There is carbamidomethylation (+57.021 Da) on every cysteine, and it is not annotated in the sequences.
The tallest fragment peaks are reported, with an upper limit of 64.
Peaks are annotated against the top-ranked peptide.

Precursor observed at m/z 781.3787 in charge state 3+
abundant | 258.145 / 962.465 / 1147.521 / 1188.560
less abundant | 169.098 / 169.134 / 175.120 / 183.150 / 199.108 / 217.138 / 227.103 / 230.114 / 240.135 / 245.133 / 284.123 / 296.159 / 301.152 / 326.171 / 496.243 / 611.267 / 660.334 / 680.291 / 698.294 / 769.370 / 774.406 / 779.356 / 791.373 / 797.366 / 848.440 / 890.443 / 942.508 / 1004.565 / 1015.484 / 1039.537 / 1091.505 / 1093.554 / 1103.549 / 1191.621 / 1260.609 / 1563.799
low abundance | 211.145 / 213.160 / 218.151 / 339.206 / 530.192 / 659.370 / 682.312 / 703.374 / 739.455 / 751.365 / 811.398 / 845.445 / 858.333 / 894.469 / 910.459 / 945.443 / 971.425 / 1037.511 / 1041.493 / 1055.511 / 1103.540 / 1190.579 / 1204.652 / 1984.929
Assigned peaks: a2 (217.14); y2 (218.15); b2 (245.13); internal PEG (284.12); internal PPT (296.16); internal VPE (326.17); internal PPTAE (496.24); internal PEGMD (530.19); internal PPTAED (611.27); y6 (659.37); y7 (774.41); y9-NH3 (945.44); y9 (962.47); b10 (1055.51); y10 (1091.51); y11 (1188.56); y19 (1984.93)
Top candidate: LMLPPTAEDSVPEGMDEAQLAK (probable, 90%)
Mods: none; Molecular formula: C100H164N24O36S2; Error: -1.7 ppm; Intensity explained: 34%; Bond coverage: 9 of 21; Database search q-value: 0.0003; Measured neutral mass: 2341.114 Da; Order taken from the database: L1-M2, P4-S10, G14-M15, E17-L20, A21-K22

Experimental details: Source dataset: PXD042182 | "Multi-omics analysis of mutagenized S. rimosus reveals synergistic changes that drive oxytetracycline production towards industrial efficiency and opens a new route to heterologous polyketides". The material is from Streptomyces rimosus subsp. rimosus. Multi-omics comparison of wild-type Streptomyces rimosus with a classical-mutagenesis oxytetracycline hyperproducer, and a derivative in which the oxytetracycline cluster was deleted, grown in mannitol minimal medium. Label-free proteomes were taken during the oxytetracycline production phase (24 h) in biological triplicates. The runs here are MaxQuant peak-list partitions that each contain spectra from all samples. Experimental condition: material: cells. Digest: trypsin. Tandem mass spectra were obtained on Q Exactive HF. Peaks come from MaxQuant's processed lists, in which most multiply charged fragments are given as 1+.